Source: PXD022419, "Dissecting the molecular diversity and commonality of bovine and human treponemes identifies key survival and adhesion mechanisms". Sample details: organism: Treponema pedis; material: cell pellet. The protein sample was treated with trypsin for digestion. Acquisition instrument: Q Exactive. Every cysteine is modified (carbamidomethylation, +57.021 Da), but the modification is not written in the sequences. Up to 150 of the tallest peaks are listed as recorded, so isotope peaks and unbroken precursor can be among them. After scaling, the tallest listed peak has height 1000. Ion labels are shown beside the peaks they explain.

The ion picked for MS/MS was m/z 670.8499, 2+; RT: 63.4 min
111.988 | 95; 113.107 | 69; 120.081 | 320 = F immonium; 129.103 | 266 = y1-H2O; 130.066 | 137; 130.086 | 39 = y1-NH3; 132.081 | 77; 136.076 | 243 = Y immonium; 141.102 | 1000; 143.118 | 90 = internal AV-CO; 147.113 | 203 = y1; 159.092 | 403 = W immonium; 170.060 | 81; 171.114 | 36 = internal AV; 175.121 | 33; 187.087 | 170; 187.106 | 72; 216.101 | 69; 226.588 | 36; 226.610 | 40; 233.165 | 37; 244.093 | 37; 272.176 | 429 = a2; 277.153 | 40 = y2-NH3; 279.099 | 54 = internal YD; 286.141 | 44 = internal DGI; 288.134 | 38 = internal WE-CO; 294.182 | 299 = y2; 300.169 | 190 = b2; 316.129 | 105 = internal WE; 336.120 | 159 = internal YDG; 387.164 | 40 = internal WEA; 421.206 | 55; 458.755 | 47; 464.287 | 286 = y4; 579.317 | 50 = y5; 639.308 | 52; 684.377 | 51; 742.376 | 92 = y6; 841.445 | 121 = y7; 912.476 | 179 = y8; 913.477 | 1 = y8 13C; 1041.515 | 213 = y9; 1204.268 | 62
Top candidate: IWEAVYDGIFK (98%)
Modifications: none; Formula: C66H93N13O17; Monoisotopic mass: 1339.6812 Da; Precursor error: +3.0 ppm; Intensity explained: 64%; Cleavages seen: 8 of 10; Measured neutral mass: 1339.685 Da; Residues whose order the peaks leave open: I1-W2, G8-I9